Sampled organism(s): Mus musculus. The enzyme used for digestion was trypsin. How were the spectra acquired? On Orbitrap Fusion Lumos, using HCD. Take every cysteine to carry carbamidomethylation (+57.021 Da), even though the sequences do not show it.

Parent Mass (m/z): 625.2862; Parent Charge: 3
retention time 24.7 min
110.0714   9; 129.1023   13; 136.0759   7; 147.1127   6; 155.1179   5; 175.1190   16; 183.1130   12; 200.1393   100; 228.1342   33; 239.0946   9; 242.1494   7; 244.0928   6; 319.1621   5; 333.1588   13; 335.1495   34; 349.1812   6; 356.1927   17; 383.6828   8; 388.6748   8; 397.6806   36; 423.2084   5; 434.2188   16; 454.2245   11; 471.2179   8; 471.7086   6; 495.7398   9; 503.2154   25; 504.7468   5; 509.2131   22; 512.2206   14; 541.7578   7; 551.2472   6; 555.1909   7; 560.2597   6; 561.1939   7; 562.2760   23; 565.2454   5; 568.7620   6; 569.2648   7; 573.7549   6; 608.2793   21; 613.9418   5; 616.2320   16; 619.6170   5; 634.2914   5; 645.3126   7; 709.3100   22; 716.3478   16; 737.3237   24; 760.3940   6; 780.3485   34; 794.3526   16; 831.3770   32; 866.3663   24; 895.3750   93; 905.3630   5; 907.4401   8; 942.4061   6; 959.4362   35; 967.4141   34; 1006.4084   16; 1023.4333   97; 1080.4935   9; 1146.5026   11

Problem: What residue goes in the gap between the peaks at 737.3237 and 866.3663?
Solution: With a residue mass of 129.0426, glutamate (E) matches the gap of 129.0426.

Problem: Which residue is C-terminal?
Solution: R (arginine).

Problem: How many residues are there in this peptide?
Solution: Residues: 15.

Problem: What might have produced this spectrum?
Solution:
#1 ERHNQELTEEVCSSR (very high, 99%)

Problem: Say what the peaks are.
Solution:
- 110.07: imm(H)
- 175.12: y_1
- 333.16: b_5(2+)
- 349.18: y_3
- 388.67: b_6-18(2+)
- 397.68: b_6(2+)
- 423.21: b_3
- 454.22: b_7(2+)
- 495.74: b_8-18(2+)
- 504.75: b_8(2+)
- 509.21: y_4
- 560.26: b_9-18(2+)
- 569.26: b_9(2+)
- 608.28: y_5
- 619.62: parent-17(3+)
- 737.32: y_6
- 794.35: b_6
- 866.37: y_7
- 907.44: b_7
- 967.41: y_8
- 1080.49: y_9
Apparently also in the isolation window: NLQDAM[+15.9949]QVCR (2+, m/z 625.78): b_2 228.13, y_2 335.15, b_3 356.19, y_3 434.22, b_4 471.22, y_4 562.28, y_5 709.31, y_6 780.35, y_7 895.38, y_8 1023.43